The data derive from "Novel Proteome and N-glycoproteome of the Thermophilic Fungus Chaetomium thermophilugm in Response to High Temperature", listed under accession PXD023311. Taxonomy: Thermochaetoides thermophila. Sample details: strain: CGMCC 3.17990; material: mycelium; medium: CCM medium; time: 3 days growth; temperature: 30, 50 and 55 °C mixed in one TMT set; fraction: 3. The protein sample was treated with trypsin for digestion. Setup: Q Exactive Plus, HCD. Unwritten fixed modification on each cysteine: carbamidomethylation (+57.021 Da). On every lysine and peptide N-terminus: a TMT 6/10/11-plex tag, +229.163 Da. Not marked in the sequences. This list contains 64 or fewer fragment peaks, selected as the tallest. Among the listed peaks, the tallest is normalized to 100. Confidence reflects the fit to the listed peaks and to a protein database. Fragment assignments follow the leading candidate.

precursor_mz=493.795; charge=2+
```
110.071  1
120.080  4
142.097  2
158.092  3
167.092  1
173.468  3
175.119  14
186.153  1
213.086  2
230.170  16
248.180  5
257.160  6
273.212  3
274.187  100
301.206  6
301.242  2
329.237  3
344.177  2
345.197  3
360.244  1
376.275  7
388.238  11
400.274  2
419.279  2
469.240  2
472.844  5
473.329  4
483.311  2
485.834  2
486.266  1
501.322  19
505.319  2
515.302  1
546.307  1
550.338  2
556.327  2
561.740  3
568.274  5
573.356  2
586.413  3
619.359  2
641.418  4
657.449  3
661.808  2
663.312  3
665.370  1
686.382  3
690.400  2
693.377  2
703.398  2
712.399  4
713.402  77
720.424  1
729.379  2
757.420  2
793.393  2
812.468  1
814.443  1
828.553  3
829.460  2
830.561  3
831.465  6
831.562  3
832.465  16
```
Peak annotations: 158.092 [y1-NH3], 175.119 [y1], 213.086 [PD internal], 230.170 [cleaved tag], 257.160 [y2-NH3], 273.212 [a1], 274.187 [y2], 301.206 [b1], 360.244 [a2], 388.238 [b2], 469.240 [y4-NH3], 473.329 [a3], 483.311 [b3-H2O], 486.266 [y4], 501.322 [b3], 686.382 [y6], 713.402 [b5], 812.468 [b6]
Peptide call: ASLPDVR
Confidence: 0.98
Chemical formula: C40[13C]4H76N11[15N]O13
Matched intensity: 67%
Bonds covered: 5 of 6
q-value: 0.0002
Protein match: Gaba permease-like protein (CTHT_0007810, G0RYT3)
Residues: 10-16
Species: Chaetomium thermophilum
Measured neutral mass: 985.575 Da
Residues whose order the peaks leave open: P4-D5